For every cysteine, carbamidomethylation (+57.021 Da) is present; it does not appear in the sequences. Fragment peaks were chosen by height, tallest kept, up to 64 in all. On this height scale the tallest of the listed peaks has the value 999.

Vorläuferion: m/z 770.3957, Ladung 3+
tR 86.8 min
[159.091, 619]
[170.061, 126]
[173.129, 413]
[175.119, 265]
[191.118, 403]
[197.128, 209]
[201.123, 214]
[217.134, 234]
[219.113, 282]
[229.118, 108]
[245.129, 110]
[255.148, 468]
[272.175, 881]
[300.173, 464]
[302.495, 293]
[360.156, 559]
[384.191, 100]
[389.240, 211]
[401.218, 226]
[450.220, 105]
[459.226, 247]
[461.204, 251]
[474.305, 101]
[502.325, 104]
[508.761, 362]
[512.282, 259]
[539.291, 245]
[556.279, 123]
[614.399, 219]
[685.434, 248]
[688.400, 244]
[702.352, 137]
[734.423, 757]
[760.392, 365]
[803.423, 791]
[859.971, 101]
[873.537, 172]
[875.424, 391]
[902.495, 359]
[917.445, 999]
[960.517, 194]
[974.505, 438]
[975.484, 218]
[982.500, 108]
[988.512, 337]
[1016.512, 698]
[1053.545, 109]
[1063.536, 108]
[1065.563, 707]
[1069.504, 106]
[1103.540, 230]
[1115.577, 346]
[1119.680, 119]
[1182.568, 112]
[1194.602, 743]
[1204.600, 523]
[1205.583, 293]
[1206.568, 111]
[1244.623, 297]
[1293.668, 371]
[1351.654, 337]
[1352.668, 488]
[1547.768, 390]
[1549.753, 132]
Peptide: ERPGVYTNVVEYVDWILEK
Match confidence: secure, 99%
PTMs: none
Monoisotopic mass: 2308.1739 Da
Precursor error: -3.8 ppm
Explained intensity: 39%
Bonds covered: 11 of 18
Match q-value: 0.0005
Protein match: Coagulation factor XI (F11, P03951)
Protein's organism: Homo sapiens
Order not shown by the fragments: E1-V5, T7-N8, L17-K19
Assigned peaks:
* 159.091 = immonium W
* 389.240 = y_3
* 450.220 = b_8-H2O²⁺
* 459.226 = b_8²⁺
* 502.325 = y_4
* 508.761 = b_9²⁺
* 539.291 = b_5
* 688.400 = y_5
* 702.352 = b_6
* 803.423 = y_6
* 902.495 = y_7
* 917.445 = b_8
* 988.512 = a_9
* 1016.512 = b_9
* 1065.563 = y_8
* 1115.577 = b_10
* 1194.602 = y_9
* 1244.623 = b_11
* 1293.668 = y_10

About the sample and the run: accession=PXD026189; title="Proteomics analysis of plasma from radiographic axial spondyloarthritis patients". Sample from Homo sapiens. The digestion used trypsin. MS/MS acquired on Q Exactive HF.